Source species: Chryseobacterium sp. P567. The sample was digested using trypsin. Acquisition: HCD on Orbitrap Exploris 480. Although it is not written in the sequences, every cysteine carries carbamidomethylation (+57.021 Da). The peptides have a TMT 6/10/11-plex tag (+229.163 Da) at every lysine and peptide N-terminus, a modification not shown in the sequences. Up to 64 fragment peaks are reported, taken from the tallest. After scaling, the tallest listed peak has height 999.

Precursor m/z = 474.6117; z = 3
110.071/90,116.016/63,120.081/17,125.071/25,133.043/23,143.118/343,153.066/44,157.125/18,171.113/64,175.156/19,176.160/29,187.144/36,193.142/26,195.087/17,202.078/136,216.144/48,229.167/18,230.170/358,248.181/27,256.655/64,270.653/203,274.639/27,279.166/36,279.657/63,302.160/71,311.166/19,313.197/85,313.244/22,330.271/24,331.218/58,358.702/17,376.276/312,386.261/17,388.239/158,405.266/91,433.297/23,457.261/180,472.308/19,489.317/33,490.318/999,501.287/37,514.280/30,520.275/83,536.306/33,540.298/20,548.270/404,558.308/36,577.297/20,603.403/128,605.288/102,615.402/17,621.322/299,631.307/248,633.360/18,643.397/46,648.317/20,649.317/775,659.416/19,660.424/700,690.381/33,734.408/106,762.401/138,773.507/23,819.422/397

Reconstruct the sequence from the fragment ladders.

The neutral mass is 1420.813 Da for the 3+ precursor at m/z 474.6117.

Take water plus a proton (19.018) as the start and read the y series from the C-terminus:
y1 376.276: +357.258 = K(+229.16)
y2 490.318: +114.042 = N
y3 603.403: +113.085 = L/I
y4 660.424: +57.021 = G
y5 773.507: +113.083 = L/I
From the last y ion up to MH+: 648.31 = a gap that this step does not resolve

b series, N-terminal end first, starting from the mass of a proton (1.007):
b1 331.218: +330.211 = T with the terminal +229.16
b2 388.239: +57.021 = G
b3 548.270: +160.031 = C(+57.02)
b4 649.317: +101.047 = T
b5 762.401: +113.084 = L/I
b6 819.422: +57.021 = G
Last b ion to whole peptide (MH+, less water): 584.39 = a gap that this step does not resolve

The match is the peptide TGCTIGINK. Its calculated mass is 1420.811 Da. Caveat: nothing in these steps tells L from I.

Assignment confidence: 99%
Ions assigned: 133.043: immonium C(cam); 143.118: int. IG-28; 171.113: int. IG; 230.170: cleaved tag; 331.218: b1; 376.276: y1; 388.239: b2; 472.308: y2-18; 490.318: y2; 520.275: a3; 548.270: b3; 603.403: y3; 621.322: a4; 631.307: b4-18; 643.397: y4-17; 649.317: b4; 660.424: y4; 734.408: a5; 762.401: b5; 773.507: y5; 819.422: b6